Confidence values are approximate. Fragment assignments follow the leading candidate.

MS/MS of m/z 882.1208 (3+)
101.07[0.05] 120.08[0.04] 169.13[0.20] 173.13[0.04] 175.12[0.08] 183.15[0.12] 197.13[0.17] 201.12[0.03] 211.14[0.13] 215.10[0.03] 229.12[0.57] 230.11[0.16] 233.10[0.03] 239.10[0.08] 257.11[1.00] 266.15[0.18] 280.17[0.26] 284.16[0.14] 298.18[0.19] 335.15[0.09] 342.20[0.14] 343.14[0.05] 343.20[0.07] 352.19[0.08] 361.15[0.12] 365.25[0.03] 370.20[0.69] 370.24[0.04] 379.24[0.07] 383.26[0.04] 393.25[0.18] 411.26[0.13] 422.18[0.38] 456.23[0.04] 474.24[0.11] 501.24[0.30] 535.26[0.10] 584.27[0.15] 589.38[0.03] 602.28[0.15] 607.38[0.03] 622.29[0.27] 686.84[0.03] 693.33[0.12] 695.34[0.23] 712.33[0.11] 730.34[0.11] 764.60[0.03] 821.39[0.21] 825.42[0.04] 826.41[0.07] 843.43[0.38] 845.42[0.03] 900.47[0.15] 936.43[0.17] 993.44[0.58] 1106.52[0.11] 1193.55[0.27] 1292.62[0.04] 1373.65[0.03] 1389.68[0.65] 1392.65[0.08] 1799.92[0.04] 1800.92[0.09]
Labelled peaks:
| m/z | ion |
|---|---|
| 101.07 | imm Q |
| 175.12 | y1 |
| 266.15 | int. PVS-18 |
| 280.17 | int. PLS-18 |
| 284.16 | int. PVS |
| 298.18 | int. PLS |
| 335.15 | y2 |
| 361.15 | int. MTQ |
| 411.26 | int. PLSL |
| 422.18 | y3 |
| 474.24 | int. LMTQ |
| 535.26 | y4 |
| 607.38 | int. PLSLPV |
| 622.29 | y5 |
| 686.84 | y13-17^2 |
| 693.33 | y6 |
| 695.34 | y13^2 |
| 821.39 | y7 |
| 843.43 | y16-17^2 |
| 845.42 | b7 |
| 900.47 | y17^2 |
| 936.43 | y8 |
| 993.44 | y9 |
| 1106.52 | y10 |
| 1193.55 | y11 |
| 1292.62 | y12 |
| 1389.68 | y13 |
| 1799.92 | y17 |
| 1800.92 | y17 isotope |
Suggested sequence: (ac)-DILMTQTPLSLPVSLGDQASISC(cam)R [very likely, 90%]
Mods: acetylation on the N-terminus and carbamidomethylation on C23
Share of listed intensity explained: 50%
Cleavages seen: 14 of 23
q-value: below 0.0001
Precursor neutral mass: 2643.341 Da
Order not fixed by the main ion series: D1-T7, P8-L11

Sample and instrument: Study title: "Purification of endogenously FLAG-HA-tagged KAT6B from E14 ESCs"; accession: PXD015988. In terms of species, the sample is from Mus musculus. Sample details: strain: E14 embryonic stem cells; material: nuclear extract; genotype: endogenous N-terminal FLAG-HA-tagged Kat6b; treatment: FLAG affinity purification, bait KAT6B; extract: anti-FLAG pull-down eluate, in-gel trypsin digest. Enzyme: trypsin. The measurements used Orbitrap Fusion Lumos as the mass spectrometer and HCD for fragmentation.